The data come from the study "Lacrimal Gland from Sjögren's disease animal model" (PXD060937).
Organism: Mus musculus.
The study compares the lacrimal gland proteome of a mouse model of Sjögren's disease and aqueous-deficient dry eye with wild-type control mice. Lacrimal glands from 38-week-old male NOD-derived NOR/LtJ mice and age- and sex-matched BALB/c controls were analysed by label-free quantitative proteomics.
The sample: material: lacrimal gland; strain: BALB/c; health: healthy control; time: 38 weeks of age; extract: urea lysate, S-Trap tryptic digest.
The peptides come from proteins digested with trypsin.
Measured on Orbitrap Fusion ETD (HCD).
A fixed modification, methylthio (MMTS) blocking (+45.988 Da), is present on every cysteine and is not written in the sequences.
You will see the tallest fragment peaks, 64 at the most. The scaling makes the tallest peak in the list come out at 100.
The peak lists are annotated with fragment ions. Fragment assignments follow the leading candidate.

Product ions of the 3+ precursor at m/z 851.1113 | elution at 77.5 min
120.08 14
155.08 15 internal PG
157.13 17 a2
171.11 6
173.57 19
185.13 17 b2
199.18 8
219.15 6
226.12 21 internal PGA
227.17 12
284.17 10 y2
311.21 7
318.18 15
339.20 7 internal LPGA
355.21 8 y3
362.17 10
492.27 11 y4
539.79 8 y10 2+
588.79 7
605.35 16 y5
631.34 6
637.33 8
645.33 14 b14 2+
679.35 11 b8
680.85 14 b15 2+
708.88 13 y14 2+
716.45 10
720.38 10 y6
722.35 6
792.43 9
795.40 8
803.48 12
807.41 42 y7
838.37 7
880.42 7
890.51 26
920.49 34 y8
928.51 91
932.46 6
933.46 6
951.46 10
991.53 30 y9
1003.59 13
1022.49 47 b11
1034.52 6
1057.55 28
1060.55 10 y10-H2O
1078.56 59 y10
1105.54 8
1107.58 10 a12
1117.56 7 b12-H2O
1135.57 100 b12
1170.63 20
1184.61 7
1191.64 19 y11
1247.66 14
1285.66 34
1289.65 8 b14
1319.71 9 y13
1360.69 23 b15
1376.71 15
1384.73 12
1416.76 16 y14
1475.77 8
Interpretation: ALASAAGHLDDLPGALSALSDLHAHK
Confidence: 0.99
Modifications: none
Formula: C111H179N33O36
Matched intensity: 56%
Backbone bonds with an ion: 16 of 25
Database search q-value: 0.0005
Neutral mass: 2550.312 Da
Termini: one end was not made by the enzyme
Order not fixed by the main ion series: A1-L2, A3-H8, L9-D11, H25-K26